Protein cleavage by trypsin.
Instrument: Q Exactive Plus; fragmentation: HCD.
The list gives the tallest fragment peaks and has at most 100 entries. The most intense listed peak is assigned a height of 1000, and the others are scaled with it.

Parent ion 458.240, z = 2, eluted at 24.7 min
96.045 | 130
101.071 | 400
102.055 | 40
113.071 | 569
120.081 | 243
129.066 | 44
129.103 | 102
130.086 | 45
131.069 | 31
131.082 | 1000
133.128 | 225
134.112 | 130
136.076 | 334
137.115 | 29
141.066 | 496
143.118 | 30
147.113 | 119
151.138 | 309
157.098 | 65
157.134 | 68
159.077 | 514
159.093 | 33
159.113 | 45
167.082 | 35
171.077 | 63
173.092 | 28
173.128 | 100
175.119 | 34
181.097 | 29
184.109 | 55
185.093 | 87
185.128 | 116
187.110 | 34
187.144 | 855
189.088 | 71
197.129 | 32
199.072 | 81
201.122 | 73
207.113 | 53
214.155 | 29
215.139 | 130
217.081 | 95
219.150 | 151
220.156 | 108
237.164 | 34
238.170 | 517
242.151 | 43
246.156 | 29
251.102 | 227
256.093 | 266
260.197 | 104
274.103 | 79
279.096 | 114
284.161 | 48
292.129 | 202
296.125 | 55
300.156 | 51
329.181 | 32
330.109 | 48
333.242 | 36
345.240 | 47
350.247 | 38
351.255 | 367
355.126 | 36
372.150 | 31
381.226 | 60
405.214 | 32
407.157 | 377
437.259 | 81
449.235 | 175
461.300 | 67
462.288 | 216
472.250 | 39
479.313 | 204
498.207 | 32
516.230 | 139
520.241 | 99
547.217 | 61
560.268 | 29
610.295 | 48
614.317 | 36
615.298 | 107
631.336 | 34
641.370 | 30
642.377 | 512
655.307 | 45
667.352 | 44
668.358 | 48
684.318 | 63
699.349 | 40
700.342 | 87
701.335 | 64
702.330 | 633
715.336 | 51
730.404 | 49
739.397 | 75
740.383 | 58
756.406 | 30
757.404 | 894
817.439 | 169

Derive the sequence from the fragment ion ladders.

A neutral mass of 914.465 Da follows from the precursor at m/z 458.240 with charge 2+.

Reading from the C-terminal end, the y series starts at water plus a proton (19.018):
y1 151.138: +132.120 = K(+4.03)
y2 238.170: +87.032 = S
y3 351.255: +113.085 = L/I
y4 479.313: +128.058 = Q
y5 642.377: +163.064 = Y
y6 757.404: +115.027 = D
Intact peptide (MH+) less the final y ion: 158.07 = tentatively A + S, or G + T, order unknown

With a proton (1.007) as the starting point, the b ladder from the N-terminus reads:
b2 159.077: +158.070 = tentatively A + S, or G + T, order unknown
b3 274.103: +115.026 = D

Putting the steps together: (158.070 Da)DYQLSK(+4). This is not a full sequence. Leu and Ile weigh the same, so both are written L.

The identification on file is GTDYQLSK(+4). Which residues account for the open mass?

158.070 Da is GT, whose residues add up to 158.069.
The whole peptide comes to 914.465 Da, against 914.465 measured.

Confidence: near certain, 99%
Ion assignments: 131.082 is a2 | 757.404 is y6 | 238.170 is y2 | 159.077 is b2 | 642.377 is y5 | 141.066 is b2-H2O | 101.071 is imm(Q) | 407.157 is int(DYQ) | 351.255 is y3 | 136.076 is imm(Y) | 151.138 is y1 | 256.093 is b3-H2O | 251.102 is int(DY-CO) | 133.128 is y1-H2O | 462.288 is y4-NH3 | 479.313 is y4 | 292.129 is int(YQ) | 449.235 is precursor-H2O++ | 134.112 is y1-NH3 | 279.096 is int(DY) | 173.128 is int(LS-CO) | 520.241 is int(DYQL) | 217.081 is int(TD) | 199.072 is int(TD-H2O) | 274.103 is b3 | 739.397 is y6-H2O | 201.122 is int(LS) | 189.088 is int(TD-CO) | 461.300 is y4-H2O | 547.217 is b5-H2O | 740.383 is y6-NH3 | 242.151 is int(QL) | 333.242 is y3-H2O | 329.181 is int(QLS) | 405.214 is int(YQL) | 214.155 is int(QL-CO)